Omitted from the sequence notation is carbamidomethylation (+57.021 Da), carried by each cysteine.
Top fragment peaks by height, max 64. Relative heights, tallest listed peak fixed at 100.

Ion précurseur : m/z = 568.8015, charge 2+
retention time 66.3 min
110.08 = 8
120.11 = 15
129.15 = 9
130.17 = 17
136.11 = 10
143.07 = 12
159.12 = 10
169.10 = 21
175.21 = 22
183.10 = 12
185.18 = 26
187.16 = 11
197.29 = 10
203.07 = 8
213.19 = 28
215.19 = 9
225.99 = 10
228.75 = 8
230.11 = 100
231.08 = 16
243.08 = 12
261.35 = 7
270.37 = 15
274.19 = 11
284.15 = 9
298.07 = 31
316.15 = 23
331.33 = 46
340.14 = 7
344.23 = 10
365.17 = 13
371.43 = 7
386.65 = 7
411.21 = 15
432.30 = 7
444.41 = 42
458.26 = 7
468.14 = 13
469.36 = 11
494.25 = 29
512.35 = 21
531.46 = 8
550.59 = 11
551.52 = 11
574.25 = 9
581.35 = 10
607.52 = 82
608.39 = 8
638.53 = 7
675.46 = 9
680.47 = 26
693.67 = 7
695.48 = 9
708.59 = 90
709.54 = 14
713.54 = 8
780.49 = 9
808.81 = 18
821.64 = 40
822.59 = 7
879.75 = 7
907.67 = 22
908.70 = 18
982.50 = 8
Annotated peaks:
175.21	y1
274.19	y2
331.33	y3
444.41	y4
607.52	y5
708.59	y6
821.64	y7
187.16	b2
316.15	b3
169.10	b2-H2O
298.07	b3-H2O
512.35	b5-H2O
675.46	b6-H2O
159.12	a2
411.21	b4-H2O or y7²⁺
136.11	imm(Y)
608.39	y5 M+1
709.54	y6 M+1
822.59	y7 M+1
Peptide: EGELTYLGVR
Posterior probability: 99%
Calculated monoisotopic mass: 1135.5873 Da; Precursor error: +1.0 ppm; Protein's organism: Deinococcus radiodurans; Measured neutral mass: 1135.588 Da

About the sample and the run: The proteins underwent trypsin digestion. The peptide ions were fragmented by HCD. Fragment tolerance: 0.5 m/z.